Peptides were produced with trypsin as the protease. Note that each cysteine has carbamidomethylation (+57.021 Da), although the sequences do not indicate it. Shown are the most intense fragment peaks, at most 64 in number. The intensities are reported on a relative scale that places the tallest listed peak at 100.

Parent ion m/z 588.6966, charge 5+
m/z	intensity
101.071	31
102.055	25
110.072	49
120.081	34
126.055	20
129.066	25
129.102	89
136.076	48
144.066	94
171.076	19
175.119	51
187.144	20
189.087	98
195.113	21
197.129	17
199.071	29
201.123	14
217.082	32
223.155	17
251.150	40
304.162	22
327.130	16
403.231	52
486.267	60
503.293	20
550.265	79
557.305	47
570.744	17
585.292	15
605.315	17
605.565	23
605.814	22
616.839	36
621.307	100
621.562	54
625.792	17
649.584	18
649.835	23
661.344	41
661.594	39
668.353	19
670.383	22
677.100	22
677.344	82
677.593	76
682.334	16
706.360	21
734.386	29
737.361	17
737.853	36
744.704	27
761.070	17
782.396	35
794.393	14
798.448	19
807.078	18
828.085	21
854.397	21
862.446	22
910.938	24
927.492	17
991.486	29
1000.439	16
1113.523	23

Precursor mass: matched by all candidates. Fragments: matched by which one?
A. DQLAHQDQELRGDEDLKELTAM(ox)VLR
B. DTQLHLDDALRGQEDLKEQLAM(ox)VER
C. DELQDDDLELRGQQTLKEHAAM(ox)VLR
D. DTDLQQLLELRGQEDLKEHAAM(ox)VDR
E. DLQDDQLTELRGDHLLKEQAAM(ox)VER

Candidate B: DTQLHLDDALRGQEDLKEQLAM(ox)VER.

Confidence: high
Labelled peaks:
y1 175.119
y2 304.162
y3 403.231
y4 550.265
y5 621.307
y6 734.386
y7 862.446
y8 991.486
y10++ 616.839
y18+++ 706.360
y19+++ 744.704
y20+++ 782.396
y21+++ 828.085
b2 217.082
b15++ 854.397
b16++ 910.938
y4-CH4SO 486.267
y5-CH4SO 557.305
y7-CH4SO 798.448
y8-CH4SO 927.492
y13-NH3++ 794.393
b2-H2O 199.071
b3-H2O 327.130
a2 189.087
precursor-NH3^5 585.292
Imm-Q 101.071
Imm-E 102.055
Imm-H 110.072